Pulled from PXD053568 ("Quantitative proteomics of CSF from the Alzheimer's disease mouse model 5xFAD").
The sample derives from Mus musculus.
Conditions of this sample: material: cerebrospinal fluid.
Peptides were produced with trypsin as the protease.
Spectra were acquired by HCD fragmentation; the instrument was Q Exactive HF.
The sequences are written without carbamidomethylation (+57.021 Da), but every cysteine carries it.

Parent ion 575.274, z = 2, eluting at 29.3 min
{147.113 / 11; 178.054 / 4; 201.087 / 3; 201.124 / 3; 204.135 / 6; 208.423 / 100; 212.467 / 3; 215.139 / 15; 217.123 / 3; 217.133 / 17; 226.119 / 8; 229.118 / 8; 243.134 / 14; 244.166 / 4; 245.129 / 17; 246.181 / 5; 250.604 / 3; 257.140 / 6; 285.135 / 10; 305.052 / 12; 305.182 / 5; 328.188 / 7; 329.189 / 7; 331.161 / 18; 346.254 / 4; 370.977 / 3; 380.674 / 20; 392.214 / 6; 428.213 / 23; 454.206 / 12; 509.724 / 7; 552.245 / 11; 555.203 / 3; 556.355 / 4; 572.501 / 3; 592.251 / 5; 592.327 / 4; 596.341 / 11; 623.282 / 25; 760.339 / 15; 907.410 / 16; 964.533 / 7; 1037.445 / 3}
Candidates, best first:
1. LEFHACSTGK, confident
Modifications: only the fixed ones; Elemental formula: C49H76N14O16S; From protein: Testican-1 (Spock1, Q62288); Protein's organism: Mus musculus
Marked peaks: 147.113 is y1, 204.135 is y2, 305.182 is y3, 392.214 is y4, 552.245 is y5, 623.282 is y6, 760.339 is y7, 380.674 is y7++, 907.410 is y8, 454.206 is y8++, 243.134 is b2, 509.724 is y9-H2O++, 215.139 is a2